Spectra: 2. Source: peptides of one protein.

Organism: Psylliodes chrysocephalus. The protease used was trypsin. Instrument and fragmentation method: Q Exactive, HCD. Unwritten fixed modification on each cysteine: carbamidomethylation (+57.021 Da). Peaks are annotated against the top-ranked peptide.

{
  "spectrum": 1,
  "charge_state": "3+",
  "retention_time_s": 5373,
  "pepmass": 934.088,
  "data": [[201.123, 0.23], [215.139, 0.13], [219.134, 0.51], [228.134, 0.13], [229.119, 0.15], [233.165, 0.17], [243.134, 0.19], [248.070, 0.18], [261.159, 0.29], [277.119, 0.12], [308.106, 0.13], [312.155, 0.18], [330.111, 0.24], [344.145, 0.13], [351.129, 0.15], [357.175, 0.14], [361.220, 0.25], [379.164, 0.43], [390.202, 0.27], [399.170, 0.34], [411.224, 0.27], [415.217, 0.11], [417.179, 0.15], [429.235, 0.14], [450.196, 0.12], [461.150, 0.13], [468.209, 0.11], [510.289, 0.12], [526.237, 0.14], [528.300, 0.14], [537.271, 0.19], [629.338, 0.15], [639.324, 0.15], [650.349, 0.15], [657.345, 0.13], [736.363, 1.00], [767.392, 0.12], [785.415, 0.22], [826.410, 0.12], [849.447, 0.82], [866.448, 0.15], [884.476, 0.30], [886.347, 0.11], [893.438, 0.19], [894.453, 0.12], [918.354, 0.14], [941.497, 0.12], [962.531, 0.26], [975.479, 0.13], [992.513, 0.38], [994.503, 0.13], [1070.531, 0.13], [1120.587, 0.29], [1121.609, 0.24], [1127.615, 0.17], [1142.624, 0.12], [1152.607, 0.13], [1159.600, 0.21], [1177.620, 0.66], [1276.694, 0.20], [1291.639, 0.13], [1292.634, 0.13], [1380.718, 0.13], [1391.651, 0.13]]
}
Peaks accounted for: 219.13 y2+ +SL, 379.16 y3+ +C, 526.24 y4+ +F, 243.13 b2+ +IE, 429.24 b4+ +SV, 528.30 b5+ +V, 657.35 b6+ +E, 785.42 b7+ +Q, 884.48 b8+ +V, 941.50 b9+ +G, 1070.53 b10+ +E, 201.12 y2-H2O+, 312.16 b3-H2O+, 411.22 b4-H2O+, 510.29 b5-H2O+, 767.39 b7-H2O+, 215.14 a2+, 344.15 int VED, 357.18 int VEQ, 415.22 int ESVV
Likeliest peptide: IESVVEQVGECVEDIDLGSDTFCSL [0.99]

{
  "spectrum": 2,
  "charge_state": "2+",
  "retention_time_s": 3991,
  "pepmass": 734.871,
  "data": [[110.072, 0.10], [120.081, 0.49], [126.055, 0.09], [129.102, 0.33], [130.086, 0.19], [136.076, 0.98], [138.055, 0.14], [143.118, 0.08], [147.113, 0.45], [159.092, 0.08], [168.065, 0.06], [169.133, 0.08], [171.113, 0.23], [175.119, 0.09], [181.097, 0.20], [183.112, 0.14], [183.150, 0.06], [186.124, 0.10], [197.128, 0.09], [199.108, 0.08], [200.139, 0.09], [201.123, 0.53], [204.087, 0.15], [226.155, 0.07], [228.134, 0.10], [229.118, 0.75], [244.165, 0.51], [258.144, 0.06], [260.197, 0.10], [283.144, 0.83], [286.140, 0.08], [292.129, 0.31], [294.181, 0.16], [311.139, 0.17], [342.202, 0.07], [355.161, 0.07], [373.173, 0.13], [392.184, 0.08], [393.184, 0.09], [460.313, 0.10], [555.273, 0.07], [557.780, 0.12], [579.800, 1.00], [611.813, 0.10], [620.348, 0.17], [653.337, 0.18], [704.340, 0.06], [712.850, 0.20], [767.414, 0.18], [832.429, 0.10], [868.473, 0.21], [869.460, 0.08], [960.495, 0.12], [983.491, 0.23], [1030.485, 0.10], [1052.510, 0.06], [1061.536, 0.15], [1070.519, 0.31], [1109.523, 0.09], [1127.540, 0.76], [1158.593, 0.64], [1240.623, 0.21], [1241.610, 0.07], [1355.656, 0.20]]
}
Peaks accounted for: 147.11 y1+ +K, 260.20 y2+ +I, 460.31 y4+ +SL, 620.35 y5+ +C, 767.41 y6+ +F, 983.49 y8+ +DT, 1070.52 y9+ +S, 1127.54 y10+ +G, 1240.62 y11+ +L, 1355.66 y12+ +D, 229.12 b2+ +ID, 342.20 b3+ +L, 129.10 y1-H2O+, 130.09 y1-NH3+, 1052.51 y9-H2O+, 1109.52 y10-H2O+, 555.27 y10-H2O++, 611.81 y11-H2O++, 201.12 a2+, 258.14 int LGS, 286.14 int DLG, 373.17 int DLGS, 120.08 immonium F
Likeliest peptide: IDLGSDTFCSLIK [0.99]

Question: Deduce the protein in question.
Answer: Uncharacterized protein (PSYICH_LOCUS2365, A0A9P0CK82).

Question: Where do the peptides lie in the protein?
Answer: IESVVEQVGECVEDIDLGSDTFCSL (69-93), IDLGSDTFCSLIK (83-95).

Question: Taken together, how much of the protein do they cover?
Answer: Coverage by residue: 27 of 231 (12%).